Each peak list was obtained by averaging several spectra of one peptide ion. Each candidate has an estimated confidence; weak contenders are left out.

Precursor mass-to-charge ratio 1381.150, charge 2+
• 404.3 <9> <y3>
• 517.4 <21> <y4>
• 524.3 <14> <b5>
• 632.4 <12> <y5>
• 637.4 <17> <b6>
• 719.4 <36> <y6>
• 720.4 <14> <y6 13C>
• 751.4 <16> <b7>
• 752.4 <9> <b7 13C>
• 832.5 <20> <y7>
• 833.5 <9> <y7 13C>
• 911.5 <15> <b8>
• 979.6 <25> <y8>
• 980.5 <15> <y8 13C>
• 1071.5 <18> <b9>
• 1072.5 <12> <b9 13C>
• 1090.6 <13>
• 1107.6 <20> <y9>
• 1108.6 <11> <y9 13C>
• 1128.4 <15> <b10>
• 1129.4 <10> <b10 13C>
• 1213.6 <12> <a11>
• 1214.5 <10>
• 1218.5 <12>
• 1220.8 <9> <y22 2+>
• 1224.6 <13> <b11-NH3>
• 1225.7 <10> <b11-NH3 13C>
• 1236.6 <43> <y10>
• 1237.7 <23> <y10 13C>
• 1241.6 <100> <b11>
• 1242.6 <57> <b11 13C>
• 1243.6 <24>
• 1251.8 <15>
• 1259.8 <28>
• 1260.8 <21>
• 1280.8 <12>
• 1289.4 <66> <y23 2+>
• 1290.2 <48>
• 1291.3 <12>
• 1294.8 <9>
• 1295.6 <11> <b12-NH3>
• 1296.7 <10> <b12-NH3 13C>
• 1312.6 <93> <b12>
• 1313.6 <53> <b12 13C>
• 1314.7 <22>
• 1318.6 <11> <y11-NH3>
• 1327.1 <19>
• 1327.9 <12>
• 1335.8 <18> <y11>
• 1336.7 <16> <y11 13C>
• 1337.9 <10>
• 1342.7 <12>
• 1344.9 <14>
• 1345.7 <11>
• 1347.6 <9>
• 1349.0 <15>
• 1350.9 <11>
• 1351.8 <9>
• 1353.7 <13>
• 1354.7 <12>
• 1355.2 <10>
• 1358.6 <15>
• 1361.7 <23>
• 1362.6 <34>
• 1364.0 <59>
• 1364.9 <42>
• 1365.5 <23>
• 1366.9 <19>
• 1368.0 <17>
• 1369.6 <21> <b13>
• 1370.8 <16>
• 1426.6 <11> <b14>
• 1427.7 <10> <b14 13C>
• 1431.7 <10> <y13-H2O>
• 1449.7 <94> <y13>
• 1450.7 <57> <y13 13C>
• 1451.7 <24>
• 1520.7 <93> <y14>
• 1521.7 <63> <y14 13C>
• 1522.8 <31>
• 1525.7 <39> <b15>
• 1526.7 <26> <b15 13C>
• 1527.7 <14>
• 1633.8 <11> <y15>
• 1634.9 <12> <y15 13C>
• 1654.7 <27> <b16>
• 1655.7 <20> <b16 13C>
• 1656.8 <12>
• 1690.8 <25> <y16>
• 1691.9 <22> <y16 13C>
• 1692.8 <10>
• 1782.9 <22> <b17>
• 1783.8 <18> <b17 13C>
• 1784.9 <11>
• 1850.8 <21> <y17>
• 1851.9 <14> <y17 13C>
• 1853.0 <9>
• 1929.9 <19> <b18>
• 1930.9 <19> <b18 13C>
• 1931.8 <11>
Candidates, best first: {"AIHMALNC[Carbamidomethyl]C[Carbamidomethyl]GIAGGVEQFISDIC[Carbamidomethyl]PK": "99%"}
Calculated monoisotopic mass: 2760.2856 Da; Backbone bonds with an ion: 20 of 24; Stretches of unproven order: A1-I2, M4-A5, C23-K25

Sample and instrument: Material from Rattus norvegicus was analysed. Which fragmentation method? CID. The fragment scans are low resolution (about ±0.5 m/z).